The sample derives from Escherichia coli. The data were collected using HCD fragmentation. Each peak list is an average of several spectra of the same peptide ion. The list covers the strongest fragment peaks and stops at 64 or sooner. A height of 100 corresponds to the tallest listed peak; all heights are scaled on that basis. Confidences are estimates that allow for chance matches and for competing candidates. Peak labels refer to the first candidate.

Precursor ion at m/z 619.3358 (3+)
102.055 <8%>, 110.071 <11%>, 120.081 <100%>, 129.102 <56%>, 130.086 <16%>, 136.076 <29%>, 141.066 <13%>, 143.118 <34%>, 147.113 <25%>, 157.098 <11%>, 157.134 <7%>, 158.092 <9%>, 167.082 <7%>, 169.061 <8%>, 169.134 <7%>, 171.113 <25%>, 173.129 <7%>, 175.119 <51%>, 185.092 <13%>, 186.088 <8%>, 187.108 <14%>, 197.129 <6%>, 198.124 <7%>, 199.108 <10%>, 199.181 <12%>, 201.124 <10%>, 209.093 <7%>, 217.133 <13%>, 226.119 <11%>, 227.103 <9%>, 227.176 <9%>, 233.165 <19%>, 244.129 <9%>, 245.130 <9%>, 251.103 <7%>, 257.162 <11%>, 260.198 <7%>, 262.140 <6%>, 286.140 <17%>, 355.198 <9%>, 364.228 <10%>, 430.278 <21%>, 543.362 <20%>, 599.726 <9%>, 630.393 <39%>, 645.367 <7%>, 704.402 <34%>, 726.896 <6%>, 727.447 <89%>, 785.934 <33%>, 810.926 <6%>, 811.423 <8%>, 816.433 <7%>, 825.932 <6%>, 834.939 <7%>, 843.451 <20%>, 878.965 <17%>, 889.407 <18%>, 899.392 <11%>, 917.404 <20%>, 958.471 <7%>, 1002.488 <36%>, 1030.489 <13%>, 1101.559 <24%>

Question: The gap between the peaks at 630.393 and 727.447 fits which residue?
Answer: For a gap of 97.054, the match is proline (P), with residue mass 97.053.

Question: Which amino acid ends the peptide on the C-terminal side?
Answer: Arginine (R).

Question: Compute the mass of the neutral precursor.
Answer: With 1.00728 as the proton mass, (m/z − 1.00728) × 3 = 1854.986 Da.

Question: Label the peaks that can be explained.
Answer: 175.12 (y1) | 430.28 (y4) | 543.36 (y5) | 630.39 (y6) | 727.45 (y7) | 364.23 (y7²⁺) | 843.45 (y15²⁺) | 878.97 (y16²⁺) | 171.11 (b2) | 917.40 (b8) | 1030.49 (b9) | 158.09 (y1-NH3) | 257.16 (y2-NH3) | 834.94 (y15-NH3²⁺) | 899.39 (b8-H2O) | 143.12 (a2) | 889.41 (a8) | 1002.49 (a9) | 129.10 (internal-GV-CO) | 157.10 (internal-GV) | 167.08 (internal-PS-H2O) | 169.13 (internal-VP-CO) | 173.13 (internal-SL-CO) | 185.09 (internal-PS) | 197.13 (internal-VP) | 201.12 (internal-SL) | 217.13 (internal-PF-CO) | 245.13 (internal-PF) | 355.20 (internal-PSLG) | 120.08 (Imm-F) | 136.08 (Imm-Y)

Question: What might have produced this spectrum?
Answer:
- VADYPFTTLVPSLGVVR + a sodium ion in place of a proton (+21.982 Da) (site open) | 99%

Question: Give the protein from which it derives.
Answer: GTPase ObgE/CgtA (obgE, P42641), residues 186 to 202.